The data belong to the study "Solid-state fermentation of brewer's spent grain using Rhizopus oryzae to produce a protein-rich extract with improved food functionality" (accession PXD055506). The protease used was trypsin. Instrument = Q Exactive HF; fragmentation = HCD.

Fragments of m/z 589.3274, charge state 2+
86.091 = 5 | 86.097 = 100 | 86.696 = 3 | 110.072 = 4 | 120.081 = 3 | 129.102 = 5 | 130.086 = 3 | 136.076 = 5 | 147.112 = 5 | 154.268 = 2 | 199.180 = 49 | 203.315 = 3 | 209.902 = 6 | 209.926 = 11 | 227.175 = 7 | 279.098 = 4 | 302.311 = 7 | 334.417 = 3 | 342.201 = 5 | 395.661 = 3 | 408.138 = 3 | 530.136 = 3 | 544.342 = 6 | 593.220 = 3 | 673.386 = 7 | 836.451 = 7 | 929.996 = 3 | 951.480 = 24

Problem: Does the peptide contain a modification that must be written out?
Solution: Negative.

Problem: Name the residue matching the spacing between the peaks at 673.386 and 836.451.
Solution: The gap comes to 163.065. The residue that fits is tyrosine (Y), residue mass 163.063.

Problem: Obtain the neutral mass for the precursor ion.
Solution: In daltons, 1176.640, from (m/z − 1.00728) × 2.

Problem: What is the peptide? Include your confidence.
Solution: LIDYEGQVLK
How sure: very strong
Other contenders: none in contention

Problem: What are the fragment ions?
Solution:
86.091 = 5 [n/a] | 86.097 = 100 [Imm-L/I] | 86.696 = 3 [n/a] | 110.072 = 4 [n/a] | 120.081 = 3 [n/a] | 129.102 = 5 [y1-H2O] | 130.086 = 3 [y1-NH3] | 136.076 = 5 [Imm-Y] | 147.112 = 5 [y1] | 154.268 = 2 [n/a] | 199.180 = 49 [a2] | 203.315 = 3 [n/a] | 209.902 = 6 [n/a] | 209.926 = 11 [n/a] | 227.175 = 7 [b2] | 279.098 = 4 [DY internal] | 302.311 = 7 [n/a] | 334.417 = 3 [n/a] | 342.201 = 5 [b3] | 395.661 = 3 [n/a] | 408.138 = 3 [DYE internal] | 530.136 = 3 [n/a] | 544.342 = 6 [y5] | 593.220 = 3 [n/a] | 673.386 = 7 [y6] | 836.451 = 7 [y7] | 929.996 = 3 [n/a] | 951.480 = 24 [y8]

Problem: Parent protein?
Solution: Uncharacterized protein (G6F51_004656, A0A9P6YF20, Rhizopus oryzae), residues 66 to 75.

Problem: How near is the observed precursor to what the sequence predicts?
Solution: A theoretical m/z of 589.3268 puts the error at +1.0 ppm.

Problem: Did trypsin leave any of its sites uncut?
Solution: No site was missed.

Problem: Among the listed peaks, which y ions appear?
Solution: y1, y5, y6, y7 and y8.